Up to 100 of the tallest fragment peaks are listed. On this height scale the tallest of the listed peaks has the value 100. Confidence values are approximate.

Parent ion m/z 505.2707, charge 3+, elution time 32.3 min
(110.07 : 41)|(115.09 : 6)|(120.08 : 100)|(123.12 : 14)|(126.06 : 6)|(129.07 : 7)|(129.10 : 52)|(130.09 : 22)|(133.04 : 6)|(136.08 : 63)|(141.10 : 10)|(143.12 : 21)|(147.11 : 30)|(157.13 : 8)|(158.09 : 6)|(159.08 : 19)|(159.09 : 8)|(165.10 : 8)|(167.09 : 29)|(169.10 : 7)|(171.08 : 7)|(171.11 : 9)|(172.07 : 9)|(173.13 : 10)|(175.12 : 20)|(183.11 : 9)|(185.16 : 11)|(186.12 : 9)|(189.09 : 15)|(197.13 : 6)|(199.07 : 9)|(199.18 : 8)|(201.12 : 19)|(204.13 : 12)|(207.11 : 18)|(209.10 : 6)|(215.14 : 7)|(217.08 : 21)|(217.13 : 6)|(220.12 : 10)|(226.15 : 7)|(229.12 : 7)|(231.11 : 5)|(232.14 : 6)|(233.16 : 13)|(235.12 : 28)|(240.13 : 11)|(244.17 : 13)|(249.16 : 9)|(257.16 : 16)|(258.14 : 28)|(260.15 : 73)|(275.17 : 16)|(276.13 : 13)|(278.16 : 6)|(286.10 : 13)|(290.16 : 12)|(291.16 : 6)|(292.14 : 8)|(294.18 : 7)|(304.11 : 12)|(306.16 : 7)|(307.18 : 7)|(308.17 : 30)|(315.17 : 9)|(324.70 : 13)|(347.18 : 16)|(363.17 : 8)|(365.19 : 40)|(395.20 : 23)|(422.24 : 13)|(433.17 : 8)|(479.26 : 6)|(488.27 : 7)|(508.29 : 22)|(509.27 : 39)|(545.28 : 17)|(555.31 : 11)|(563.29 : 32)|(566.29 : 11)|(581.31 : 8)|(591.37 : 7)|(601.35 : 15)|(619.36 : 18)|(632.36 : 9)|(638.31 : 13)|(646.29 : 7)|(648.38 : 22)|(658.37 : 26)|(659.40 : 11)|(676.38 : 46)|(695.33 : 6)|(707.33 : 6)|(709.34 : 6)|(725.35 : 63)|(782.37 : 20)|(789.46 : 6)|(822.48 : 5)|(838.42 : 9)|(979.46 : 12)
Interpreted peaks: 147.11 y1; 275.17 y2; 422.24 y3; 509.27 y4; 638.31 y5; 725.35 y6; 838.42 y7; 171.11 b2; 365.19 b3; 563.29 b5; 676.38 b6; 789.46 b7; 129.10 y1-H2O; 130.09 y1-NH3; 257.16 y2-H2O; 258.14 y2-NH3; 347.18 b3-H2O; 545.28 b5-H2O; 658.37 b6-H2O; 143.12 a2; 648.38 a6; 286.10 internal SES-H2O; 304.11 internal SES; 363.17 internal SFQ; 110.07 immonium H; 120.08 immonium F
Plausible peptides:
  GIH(cam)PTIISESFQK	low, 50%
  (cam)-GIHPTIISESFQK	very low, 20%
Localization is not certain.
Precursor neutral mass: 1512.790 Da

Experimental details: Origin (species): Homo sapiens. Conditions of this sample: strain: HEK293T; material: cells; genotype: overexpression of Flag-CaMKK2; treatment: pull-down with bait Flag-CaMKK2; extract: anti-Flag immunoprecipitate. Enzyme: trypsin. Fragmentation was carried out by HCD, with Q Exactive as the instrument.